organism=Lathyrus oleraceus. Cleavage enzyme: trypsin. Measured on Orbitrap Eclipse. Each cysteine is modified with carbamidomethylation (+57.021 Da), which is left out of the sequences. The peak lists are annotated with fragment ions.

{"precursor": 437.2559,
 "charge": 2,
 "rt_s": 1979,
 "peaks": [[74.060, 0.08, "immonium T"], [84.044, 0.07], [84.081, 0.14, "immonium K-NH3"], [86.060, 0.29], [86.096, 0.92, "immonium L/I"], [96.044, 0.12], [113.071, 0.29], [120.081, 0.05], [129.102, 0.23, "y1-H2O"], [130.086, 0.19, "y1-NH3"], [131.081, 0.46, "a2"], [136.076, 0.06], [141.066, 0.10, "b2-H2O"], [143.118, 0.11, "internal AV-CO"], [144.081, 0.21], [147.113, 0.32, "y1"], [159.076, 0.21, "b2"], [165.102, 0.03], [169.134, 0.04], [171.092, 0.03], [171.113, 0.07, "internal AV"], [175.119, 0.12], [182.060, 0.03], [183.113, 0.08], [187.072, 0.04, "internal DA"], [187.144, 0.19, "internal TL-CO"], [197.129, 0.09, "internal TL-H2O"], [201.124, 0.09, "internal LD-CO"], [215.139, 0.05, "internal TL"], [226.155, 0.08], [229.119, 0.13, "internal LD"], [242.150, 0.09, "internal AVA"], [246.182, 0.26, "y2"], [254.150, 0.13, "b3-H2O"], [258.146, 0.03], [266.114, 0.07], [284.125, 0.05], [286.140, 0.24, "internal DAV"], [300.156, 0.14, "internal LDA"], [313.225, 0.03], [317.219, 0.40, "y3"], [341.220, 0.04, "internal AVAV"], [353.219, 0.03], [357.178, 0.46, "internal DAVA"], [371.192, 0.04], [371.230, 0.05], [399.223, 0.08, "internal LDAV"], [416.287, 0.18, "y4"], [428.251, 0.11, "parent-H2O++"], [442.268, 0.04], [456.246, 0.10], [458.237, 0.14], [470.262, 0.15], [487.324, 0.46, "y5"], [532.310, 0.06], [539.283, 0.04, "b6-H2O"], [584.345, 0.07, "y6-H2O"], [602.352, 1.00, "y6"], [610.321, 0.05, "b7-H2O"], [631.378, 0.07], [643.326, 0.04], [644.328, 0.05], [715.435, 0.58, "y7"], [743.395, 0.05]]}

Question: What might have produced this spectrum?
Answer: GTLDAVAVK, firm, 99%

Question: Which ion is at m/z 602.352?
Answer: That's y6 at m/z 602.352, in other words the last 6 residues (DAVAVK), charge 1+.

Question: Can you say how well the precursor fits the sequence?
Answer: The theoretical m/z is 437.2556, which gives an error of +0.6 ppm.